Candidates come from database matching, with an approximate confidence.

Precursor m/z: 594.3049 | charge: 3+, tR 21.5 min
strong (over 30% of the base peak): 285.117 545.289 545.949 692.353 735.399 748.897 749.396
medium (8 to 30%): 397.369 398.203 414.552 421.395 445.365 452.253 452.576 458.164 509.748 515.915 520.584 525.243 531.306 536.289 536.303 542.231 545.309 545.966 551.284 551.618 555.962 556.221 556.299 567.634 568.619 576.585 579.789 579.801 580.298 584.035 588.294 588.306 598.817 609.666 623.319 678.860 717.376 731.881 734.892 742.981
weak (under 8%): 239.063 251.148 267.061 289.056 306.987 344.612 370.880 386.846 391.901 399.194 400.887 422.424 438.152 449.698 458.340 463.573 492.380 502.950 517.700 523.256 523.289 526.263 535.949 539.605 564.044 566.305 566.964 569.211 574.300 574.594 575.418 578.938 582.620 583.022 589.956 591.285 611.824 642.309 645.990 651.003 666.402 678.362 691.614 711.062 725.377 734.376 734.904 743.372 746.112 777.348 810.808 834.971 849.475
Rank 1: DRSASRDSGLLPQIHE (90%)
Mods: none
Share of listed intensity explained: 32%
Source protein: CUB and zona pellucida-like domain-containing protein 1 (Cuzd1, P70412)
Taxon: Mus musculus
Neutral mass: 1779.893 Da
Peak annotations: 285.117 -> y2, 398.203 -> y3, 526.263 -> y4, 623.319 -> y5, 849.475 -> y7, 555.962 -> y15+++, 523.256 -> b10++, 579.801 -> b11++, 692.353 -> b13++, 748.897 -> b14++, 588.294 -> p-H2O+++, 556.299 -> y15+++ isotope, 749.396 -> b14++ isotope

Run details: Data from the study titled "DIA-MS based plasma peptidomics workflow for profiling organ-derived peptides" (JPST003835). Taxonomy: Mus musculus. Recorded for this sample: material: pancreas; extract: endogenous peptide extract. Protease digestion: not performed. Spectra were acquired on timsTOF HT.